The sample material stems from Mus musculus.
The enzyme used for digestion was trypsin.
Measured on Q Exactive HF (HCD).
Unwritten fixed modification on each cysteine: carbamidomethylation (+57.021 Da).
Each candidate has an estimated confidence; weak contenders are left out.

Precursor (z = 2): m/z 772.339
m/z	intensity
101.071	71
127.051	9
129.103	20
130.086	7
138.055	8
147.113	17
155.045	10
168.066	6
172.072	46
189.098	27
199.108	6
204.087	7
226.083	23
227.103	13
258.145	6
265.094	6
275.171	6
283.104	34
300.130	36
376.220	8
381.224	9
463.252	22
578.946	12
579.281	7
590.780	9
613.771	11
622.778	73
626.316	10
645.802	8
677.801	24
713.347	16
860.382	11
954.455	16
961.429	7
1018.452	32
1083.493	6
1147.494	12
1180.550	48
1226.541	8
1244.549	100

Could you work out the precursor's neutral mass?
1542.663 Da, found by subtracting 1.00728 from the m/z and multiplying the difference by 2.

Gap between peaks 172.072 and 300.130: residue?
The residue mass of glutamine (Q) is 128.059, which matches the gap of 128.058.

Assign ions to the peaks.
immonium Q 101.071; y1-H2O 129.103; y1-NH3 130.086; y1 147.113; b2-NH3 155.045; b2 172.072; internal PE-CO 199.108; internal PE 227.103; y2-NH3 258.145; y2 275.171; b3-NH3 283.104; b3 300.130; y3 376.220; y4 463.252; y11-CH4SO(2+) 590.780; y11-H2O(2+) 613.771; y11(2+) 622.778; y5 626.316; y12-H2O(2+) 677.801; y6 713.347; y7 860.382; y9-CH4SO 954.455; y8 961.429; y9 1018.452; y10-CH4SO 1083.493; y10 1147.494; y11-CH4SO 1180.550; y11-H2O 1226.541; y11 1244.549

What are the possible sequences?
1) GNQPEGTM(ox)SYSTQK, 0.99